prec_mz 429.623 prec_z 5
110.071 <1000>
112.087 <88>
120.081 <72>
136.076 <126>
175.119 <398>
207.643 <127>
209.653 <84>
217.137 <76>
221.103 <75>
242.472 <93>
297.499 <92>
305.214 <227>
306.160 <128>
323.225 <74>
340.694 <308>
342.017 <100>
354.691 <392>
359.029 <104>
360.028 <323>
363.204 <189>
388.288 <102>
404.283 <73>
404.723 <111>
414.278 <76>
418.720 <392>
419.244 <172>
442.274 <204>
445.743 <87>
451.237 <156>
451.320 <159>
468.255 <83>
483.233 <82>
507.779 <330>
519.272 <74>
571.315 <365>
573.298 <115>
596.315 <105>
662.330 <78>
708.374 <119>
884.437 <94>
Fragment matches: {"110.071": "imm(H)", "112.087": "imm(R-NH3)", "175.119": "y1", "305.214": "intact tag", "306.160": "y2", "354.691": "b3²⁺", "414.278": "a1", "418.720": "b4²⁺", "419.244": "y3", "442.274": "b1", "451.237": "y7-CH4SO²⁺", "468.255": "b5²⁺", "483.233": "y7²⁺", "571.315": "b2", "662.330": "y5", "708.374": "b3"}
Peptide: (+304.21)-HEHQVMLM(+15.99)RQDLMR 70%; or (+304.21)-HEHQVM(+15.99)LMRQDLMR 30%
Positional isomers that this scan does not fully resolve.
Measured neutral mass: 2143.079 Da

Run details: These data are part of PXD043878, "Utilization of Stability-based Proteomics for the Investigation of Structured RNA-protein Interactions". The sample comes from Homo sapiens. Conditions of this sample: strain: LNCaP; material: nuclear lysate. The digesting enzyme was trypsin. Instrument = Orbitrap Exploris 480; fragmentation = HCD.